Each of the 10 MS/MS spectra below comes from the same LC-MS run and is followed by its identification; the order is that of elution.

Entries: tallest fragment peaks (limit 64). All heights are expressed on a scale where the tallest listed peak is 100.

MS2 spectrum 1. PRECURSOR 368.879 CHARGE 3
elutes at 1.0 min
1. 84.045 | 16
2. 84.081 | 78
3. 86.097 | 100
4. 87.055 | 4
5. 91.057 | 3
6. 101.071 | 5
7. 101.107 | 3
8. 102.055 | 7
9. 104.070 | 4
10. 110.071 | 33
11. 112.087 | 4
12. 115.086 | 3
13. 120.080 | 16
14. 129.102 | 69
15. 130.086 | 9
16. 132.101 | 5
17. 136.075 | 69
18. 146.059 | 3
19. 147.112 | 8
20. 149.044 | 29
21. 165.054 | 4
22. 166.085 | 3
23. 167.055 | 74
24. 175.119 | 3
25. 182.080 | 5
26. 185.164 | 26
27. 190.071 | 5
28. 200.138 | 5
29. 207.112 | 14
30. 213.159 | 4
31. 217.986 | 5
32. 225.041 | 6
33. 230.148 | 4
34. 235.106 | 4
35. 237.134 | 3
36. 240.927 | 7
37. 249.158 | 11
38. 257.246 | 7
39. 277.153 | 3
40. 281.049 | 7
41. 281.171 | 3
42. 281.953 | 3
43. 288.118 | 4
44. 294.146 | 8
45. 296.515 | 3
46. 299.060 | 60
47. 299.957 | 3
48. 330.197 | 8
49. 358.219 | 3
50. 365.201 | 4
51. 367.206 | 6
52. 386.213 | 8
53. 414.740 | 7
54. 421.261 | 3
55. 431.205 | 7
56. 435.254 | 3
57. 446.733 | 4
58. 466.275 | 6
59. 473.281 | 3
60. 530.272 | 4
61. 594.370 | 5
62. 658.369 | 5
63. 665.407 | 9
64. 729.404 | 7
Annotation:
- immonium L/I, 86.097
- immonium K-NH3, 84.081
- y1-H2O, 129.102
- immonium Y, 136.075
- immonium H, 110.071
- a2, 185.164
- y6-CH4SO, 665.407
- y1-NH3, 130.086
- y2, 294.146
- y1, 147.112
- y3, 431.205
- y6, 729.404
- y7-CH4SO++, 414.740
- y3-CH4SO, 367.206
- y4-CH4SO, 466.275
- y5-CH4SO, 594.370
- y5, 658.369
- b2, 213.159
- y7++, 446.733
- y4, 530.272
- y6++, 365.201
- y2-CH4SO, 230.148
- immonium K, 101.107
Leading candidate: VLYAKVHM[Oxidation]K
Confidence: 99%
Runners-up: none

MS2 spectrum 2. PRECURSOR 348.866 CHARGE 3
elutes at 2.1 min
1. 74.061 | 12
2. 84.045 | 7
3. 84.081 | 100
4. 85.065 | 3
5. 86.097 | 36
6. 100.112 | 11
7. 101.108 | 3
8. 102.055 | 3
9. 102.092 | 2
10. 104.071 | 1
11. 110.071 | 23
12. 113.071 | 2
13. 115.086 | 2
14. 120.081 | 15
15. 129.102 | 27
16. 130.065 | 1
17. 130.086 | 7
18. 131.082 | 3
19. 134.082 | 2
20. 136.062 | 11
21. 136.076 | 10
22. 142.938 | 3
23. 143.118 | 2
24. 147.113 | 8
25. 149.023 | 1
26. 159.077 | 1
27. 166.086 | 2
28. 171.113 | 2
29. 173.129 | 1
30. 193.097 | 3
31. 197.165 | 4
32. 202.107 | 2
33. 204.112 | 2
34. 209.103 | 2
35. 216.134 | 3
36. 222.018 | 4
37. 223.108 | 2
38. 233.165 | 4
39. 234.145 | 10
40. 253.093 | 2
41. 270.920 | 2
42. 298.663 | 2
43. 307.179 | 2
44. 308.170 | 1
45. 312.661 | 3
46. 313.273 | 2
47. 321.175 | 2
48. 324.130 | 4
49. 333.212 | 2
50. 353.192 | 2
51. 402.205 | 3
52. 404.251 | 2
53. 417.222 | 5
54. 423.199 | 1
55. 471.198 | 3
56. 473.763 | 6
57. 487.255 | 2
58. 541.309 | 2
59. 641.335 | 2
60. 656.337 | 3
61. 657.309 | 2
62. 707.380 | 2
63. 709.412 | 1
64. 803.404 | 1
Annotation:
- immonium K-NH3, 84.081
- immonium L/I, 86.097
- y1-H2O, 129.102
- immonium H, 110.071
- immonium F, 120.081
- y1++, 74.061
- y2, 234.145
- y1, 147.113
- y1-NH3, 130.086
- int. DHA, 324.130
- int. FDHA, 471.198
- y7++, 402.205
- y6, 656.337
- y2-H2O, 216.134
- a1, 101.108
- b5-NH3++, 312.661
- y4, 404.251
- b4-NH3, 487.255
- y3, 333.212
- b5++, 321.175
- y5, 541.309
- b5, 641.335
- y7, 803.404
- int. DHAV, 423.199
- int. HAV, 308.170
Leading candidate: KLFDHAVSK
Confidence: 99%
Runners-up: none

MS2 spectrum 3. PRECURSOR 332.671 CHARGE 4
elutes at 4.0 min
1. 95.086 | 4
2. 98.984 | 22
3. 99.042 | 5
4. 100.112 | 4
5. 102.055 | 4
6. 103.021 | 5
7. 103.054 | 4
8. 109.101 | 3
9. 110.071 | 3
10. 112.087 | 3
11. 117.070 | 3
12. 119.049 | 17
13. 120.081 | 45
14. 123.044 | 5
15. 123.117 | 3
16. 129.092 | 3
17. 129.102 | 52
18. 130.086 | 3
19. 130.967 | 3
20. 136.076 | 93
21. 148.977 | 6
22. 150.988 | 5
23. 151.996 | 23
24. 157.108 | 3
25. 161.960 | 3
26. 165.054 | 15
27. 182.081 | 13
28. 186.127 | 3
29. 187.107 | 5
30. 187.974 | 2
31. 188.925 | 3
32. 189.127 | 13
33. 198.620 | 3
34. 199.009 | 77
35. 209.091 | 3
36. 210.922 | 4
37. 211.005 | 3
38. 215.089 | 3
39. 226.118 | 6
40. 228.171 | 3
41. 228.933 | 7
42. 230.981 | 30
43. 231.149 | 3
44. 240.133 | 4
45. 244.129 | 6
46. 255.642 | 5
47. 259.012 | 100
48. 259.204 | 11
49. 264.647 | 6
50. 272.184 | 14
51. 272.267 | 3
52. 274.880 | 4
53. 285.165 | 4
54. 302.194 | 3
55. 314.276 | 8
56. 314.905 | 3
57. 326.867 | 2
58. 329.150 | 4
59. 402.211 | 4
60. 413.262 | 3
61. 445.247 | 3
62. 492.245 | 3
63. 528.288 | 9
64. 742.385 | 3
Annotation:
- immonium Y, 136.076
- immonium F, 120.081
- y1, 182.081
- b4, 528.288
- b4++, 264.647
- b4-H2O++, 255.642
- b2, 285.165
- immonium E, 102.055
- y2, 329.150
- b3, 413.262
- b6, 742.385
- b3-NH3++, 198.620
- immonium R-NH3, 112.087
Leading candidate: RQKDVDKEFY
Confidence: 99%
Runners-up: none

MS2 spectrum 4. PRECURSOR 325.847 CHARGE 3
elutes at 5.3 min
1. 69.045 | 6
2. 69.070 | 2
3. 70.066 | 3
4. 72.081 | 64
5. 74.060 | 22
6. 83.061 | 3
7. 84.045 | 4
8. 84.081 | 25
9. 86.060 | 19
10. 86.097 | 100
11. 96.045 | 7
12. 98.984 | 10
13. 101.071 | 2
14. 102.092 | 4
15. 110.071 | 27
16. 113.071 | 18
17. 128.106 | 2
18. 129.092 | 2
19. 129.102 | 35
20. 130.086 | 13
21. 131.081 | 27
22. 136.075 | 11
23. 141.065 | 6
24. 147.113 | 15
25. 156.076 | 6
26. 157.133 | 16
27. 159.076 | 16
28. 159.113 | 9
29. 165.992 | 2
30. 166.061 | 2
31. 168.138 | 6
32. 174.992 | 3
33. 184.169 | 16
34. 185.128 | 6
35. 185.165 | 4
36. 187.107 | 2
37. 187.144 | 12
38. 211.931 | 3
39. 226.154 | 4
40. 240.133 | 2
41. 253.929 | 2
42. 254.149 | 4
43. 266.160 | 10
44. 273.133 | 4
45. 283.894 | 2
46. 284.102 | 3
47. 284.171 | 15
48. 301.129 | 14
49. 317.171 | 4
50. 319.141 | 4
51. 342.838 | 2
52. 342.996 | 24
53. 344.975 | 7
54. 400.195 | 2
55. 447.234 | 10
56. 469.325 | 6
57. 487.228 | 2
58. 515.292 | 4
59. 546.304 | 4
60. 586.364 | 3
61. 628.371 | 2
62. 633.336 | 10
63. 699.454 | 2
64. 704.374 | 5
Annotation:
- immonium L/I, 86.097
- immonium V, 72.081
- y1-H2O, 129.102
- a2, 131.081
- immonium H, 110.071
- immonium K-NH3, 84.081
- y1++, 74.060
- int. LA-CO, 157.133
- b2, 159.076
- y1, 147.113
- y2, 284.171
- int. YH, 301.129
- y1-NH3, 130.086
- immonium Y, 136.075
- y5, 633.336
- y3, 447.234
- y2-H2O, 266.160
- int. SV-CO, 159.113
- int. LA, 185.128
- b2-H2O, 141.065
- y6, 704.374
- y4, 546.304
- int. YH-CO, 273.133
- y5++, 317.171
- b3-H2O, 254.149
- int. SV, 187.107
- int. SVYH, 487.228
- int. VYH, 400.195
Leading candidate: GTLASVYHK
Confidence: 99%
Runners-up: none

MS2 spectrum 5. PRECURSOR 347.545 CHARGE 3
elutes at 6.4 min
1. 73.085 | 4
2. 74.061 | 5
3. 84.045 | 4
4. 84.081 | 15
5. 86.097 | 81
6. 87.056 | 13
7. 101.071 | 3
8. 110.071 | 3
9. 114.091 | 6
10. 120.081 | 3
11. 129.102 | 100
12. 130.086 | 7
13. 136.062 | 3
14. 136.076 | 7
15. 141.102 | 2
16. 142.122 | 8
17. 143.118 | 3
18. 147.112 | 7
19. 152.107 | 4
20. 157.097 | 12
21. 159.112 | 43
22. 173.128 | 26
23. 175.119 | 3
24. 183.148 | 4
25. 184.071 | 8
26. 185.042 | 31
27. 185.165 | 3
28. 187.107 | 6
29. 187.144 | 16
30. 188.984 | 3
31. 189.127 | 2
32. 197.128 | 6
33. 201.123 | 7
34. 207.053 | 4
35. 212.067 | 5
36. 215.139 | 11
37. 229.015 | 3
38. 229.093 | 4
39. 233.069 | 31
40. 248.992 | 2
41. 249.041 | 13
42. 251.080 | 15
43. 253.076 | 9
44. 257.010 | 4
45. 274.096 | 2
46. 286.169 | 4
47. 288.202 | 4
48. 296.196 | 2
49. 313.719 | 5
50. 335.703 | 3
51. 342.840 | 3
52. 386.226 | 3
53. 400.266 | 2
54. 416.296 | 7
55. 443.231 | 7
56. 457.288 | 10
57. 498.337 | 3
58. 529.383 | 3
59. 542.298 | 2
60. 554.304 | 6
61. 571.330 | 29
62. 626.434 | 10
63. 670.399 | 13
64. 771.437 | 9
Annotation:
- a2, 129.102
- immonium L/I, 86.097
- y5, 571.330
- int. TV-CO, 173.128
- int. LT-CO, 187.144
- immonium K-NH3, 84.081
- y6, 670.399
- immonium N, 87.056
- b2, 157.097
- int. LT, 215.139
- y4, 457.288
- int. TV, 201.123
- y1-NH3, 130.086
- y1, 147.112
- int. LT-H2O, 197.128
- y5-NH3, 554.304
- y1++, 74.061
- y5++, 286.169
- y7++, 386.226
- y6++, 335.703
- y3, 400.266
Leading candidate: GVLTVNGPRK
Confidence: 99%
Runners-up: none

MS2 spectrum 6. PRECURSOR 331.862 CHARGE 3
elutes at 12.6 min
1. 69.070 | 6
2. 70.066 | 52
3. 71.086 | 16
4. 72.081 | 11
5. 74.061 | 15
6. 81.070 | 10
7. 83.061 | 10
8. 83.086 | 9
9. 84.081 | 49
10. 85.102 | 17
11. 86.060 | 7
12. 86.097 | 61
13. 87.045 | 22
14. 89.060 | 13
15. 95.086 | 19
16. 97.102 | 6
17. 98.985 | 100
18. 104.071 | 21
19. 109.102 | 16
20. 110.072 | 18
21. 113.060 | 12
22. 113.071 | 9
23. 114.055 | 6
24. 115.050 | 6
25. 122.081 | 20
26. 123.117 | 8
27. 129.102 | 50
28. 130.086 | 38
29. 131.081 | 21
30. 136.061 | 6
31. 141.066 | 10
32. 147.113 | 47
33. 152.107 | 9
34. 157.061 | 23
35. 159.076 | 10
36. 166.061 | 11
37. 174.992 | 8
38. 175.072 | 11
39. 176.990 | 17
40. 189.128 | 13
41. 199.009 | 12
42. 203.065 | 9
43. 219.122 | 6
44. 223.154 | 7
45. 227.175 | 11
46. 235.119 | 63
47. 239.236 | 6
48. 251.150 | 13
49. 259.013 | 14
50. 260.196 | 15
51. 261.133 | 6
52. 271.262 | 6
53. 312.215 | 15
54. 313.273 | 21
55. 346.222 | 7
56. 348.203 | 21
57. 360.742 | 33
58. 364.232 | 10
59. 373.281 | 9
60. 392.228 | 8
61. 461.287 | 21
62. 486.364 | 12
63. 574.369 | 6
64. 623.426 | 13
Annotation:
- immonium L/I, 86.097
- immonium P, 70.066
- y1-H2O, 129.102
- immonium K-NH3, 84.081
- y1, 147.113
- y1-NH3, 130.086
- y6++, 360.742
- int. PHII, 461.287
- a2, 131.081
- int. PHI, 348.203
- immonium H, 110.072
- y1++, 74.061
- y5++, 312.215
- y2, 260.196
- y5, 623.426
- y4, 486.364
- b2, 159.076
- int. HII, 364.232
- b2-H2O, 141.066
- y3, 373.281
- int. PHIII, 574.369
Leading candidate: ASDPHIIIK
Confidence: 99%
Runners-up: none

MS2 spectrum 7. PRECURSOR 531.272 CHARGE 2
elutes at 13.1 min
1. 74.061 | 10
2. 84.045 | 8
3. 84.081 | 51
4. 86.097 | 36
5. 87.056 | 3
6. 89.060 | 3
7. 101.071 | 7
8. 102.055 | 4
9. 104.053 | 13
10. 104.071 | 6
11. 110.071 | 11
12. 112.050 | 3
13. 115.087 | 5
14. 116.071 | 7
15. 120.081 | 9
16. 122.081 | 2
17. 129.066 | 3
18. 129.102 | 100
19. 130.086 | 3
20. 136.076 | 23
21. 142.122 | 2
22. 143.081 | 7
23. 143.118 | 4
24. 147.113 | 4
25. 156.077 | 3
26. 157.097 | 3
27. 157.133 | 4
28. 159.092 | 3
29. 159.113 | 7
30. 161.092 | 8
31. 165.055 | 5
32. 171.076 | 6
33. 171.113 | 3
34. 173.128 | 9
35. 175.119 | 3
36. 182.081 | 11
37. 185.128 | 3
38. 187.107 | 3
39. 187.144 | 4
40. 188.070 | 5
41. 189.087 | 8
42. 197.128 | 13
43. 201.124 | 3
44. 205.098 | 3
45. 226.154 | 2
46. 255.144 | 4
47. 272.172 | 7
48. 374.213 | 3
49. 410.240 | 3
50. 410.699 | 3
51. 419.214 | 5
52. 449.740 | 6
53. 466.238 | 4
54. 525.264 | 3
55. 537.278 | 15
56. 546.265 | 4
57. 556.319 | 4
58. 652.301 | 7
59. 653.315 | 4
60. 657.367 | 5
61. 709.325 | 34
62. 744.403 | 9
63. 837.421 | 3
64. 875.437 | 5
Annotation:
- immonium K-NH3, 84.081
- immonium L/I, 86.097
- y6, 709.325
- immonium Y, 136.076
- y4, 537.278
- a2, 197.128
- y1, 182.081
- a1, 84.045
- immonium Q, 101.071
- y5, 652.301
- y7++, 419.214
- y3, 466.238
- b4, 410.240
- y7, 837.421
- y7-NH3++, 410.699
- b5, 525.264
Leading candidate: [Gln->pyro-Glu]-QLKGDAQRY
Confidence: 99%
Runners-up: none

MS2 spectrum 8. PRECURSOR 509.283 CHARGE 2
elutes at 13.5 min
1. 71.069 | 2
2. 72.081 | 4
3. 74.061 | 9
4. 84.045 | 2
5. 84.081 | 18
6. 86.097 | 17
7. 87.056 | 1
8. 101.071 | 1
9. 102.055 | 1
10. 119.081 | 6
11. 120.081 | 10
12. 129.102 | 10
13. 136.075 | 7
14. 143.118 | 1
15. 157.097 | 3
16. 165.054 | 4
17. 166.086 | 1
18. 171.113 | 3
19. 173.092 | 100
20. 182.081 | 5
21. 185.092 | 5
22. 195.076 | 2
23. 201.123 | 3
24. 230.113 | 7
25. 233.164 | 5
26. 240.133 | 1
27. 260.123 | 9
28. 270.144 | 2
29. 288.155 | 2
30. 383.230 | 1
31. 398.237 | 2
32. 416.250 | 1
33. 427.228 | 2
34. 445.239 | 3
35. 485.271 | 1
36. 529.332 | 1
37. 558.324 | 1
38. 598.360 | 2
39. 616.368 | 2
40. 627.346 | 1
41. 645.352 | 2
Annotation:
- y2, 173.092
- immonium K-NH3, 84.081
- immonium L/I, 86.097
- a1, 74.061
- y3, 260.123
- b2, 230.113
- int. SP, 185.092
- int. SL, 201.123
- int. SP-CO, 157.097
- b4, 445.239
- immonium Q-NH3, 84.045
- b6, 645.352
- b4-H2O, 427.228
- int. SLS, 288.155
- int. SLS-H2O, 270.144
- b6-H2O, 627.346
- immonium Q, 101.071
- b5, 558.324
- int. KSLS, 416.250
Leading candidate: TQKSLSLSPG
Confidence: 99%
Runners-up: none

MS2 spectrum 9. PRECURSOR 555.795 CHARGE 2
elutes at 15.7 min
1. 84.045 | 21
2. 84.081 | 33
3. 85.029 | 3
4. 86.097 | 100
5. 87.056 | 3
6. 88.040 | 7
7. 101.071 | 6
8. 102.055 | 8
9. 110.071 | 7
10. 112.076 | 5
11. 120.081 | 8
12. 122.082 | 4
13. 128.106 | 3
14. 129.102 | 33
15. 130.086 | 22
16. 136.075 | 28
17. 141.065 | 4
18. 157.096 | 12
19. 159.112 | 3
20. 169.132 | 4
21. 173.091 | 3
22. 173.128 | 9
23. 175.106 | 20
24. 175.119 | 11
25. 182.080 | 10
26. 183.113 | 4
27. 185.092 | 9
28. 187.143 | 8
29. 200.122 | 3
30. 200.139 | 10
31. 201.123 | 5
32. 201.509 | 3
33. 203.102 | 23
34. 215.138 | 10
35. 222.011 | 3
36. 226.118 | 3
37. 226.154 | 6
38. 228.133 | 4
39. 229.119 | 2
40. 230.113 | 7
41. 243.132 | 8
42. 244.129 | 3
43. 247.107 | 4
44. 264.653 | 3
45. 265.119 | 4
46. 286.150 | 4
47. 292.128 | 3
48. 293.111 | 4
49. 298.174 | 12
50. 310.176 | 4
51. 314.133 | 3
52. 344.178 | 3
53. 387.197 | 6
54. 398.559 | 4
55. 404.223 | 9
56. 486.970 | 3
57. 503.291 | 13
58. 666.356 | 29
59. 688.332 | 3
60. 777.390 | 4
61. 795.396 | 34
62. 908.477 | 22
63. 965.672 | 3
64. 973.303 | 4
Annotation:
- immonium L/I, 86.097
- y6, 795.396
- y5, 666.356
- immonium Y, 136.075
- b2, 203.102
- y7, 908.477
- immonium E-H2O, 84.045
- a2, 175.106
- y4, 503.291
- b3-H2O, 298.174
- y1, 175.119
- int. TI, 215.138
- y3, 404.223
- int. VT-CO, 173.128
- b2-H2O, 185.092
- int. TI-CO, 187.143
- immonium E, 102.055
- int. IE, 243.132
- int. TQ, 230.113
- immonium Q, 101.071
- y3-NH3, 387.197
- int. VT, 201.123
- int. EY, 293.111
- y6-H2O, 777.390
- y2-NH3, 286.150
- int. EY-CO, 265.119
- int. VT-H2O, 183.113
- int. TIE, 344.178
Leading candidate: TTIEYVTQR
Confidence: 99%
Runners-up: none

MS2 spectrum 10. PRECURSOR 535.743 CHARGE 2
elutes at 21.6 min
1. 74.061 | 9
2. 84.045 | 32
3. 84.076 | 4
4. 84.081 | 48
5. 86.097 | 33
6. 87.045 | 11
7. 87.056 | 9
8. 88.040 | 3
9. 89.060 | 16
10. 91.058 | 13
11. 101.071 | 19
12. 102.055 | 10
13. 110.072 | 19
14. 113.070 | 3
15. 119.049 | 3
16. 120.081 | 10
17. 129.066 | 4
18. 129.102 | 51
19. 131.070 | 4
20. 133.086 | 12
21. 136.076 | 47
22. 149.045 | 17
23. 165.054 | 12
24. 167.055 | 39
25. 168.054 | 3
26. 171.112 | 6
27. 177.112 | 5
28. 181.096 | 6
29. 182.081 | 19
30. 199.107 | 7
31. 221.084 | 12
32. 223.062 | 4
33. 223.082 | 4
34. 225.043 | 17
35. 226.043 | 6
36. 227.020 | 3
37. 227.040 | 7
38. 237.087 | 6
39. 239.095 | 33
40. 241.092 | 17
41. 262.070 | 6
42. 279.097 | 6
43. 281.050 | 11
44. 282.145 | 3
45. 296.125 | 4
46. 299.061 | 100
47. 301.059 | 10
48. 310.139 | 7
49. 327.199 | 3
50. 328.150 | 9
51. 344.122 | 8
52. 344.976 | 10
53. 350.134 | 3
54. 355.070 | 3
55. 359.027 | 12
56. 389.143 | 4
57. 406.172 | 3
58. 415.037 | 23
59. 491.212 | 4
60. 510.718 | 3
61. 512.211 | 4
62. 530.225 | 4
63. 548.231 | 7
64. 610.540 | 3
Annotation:
- immonium Y, 136.076
- immonium E-H2O, 84.045
- immonium Q, 101.071
- y1, 182.081
- immonium E, 102.055
- b3, 328.150
- immonium N, 87.056
- immonium T, 74.061
- b3-H2O, 310.139
- b5, 548.231
- b2, 199.107
- a2, 171.112
- y2-NH3, 279.097
- b2-H2O, 181.096
- b5-H2O, 530.225
- y2, 296.125
- b4, 491.212
- y3-H2O, 406.172
Leading candidate: PTEYGVQNY
Confidence: 90%
Runners-up: none

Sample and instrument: Taxonomy: Homo sapiens. Recorded for this sample: material: kidney tumour tissue; clinical group: renal cell carcinoma; extract: HLA class I immunopeptides (W6/32 immunoprecipitation); fraction: 11. Protease: none. Instrument for these spectra: Q Exactive HF.